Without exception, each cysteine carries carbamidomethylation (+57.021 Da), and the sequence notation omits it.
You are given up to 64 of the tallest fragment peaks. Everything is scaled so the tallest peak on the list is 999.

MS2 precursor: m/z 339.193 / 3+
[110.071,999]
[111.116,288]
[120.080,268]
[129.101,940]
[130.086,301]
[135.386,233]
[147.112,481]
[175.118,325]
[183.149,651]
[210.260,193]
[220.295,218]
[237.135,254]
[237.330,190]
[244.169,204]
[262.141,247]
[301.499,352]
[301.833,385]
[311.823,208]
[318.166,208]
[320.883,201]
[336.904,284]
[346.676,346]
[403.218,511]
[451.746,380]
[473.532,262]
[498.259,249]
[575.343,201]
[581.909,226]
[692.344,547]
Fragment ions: 147.112 y1 +K, 262.141 y2 +D, 498.259 y4 +HV, 318.166 y5²⁺ +H, 692.344 y6 +G, 346.676 y6²⁺, 403.218 y7²⁺ +I, 451.746 y8²⁺ +P, 301.499 y8³⁺, 129.101 y1-H2O, 130.086 y1-NH3, 183.149 a2, 237.135 HV internal, 110.071 Imm-H, 301.833 y8³⁺ isotope
Hits:
  LPIGHHVDK	very strong, 99%
Mods: none; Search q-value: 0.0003

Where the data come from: Species of origin: Cricetulus griseus. Conditions of this sample: strain: CHO-K1 (monoclonal antibody producing); material: cells; medium: SFM-II; treatment: temperature shift to 31 °C. Digestion protease: trypsin. Spectra were acquired by HCD fragmentation; the instrument was Orbitrap Eclipse.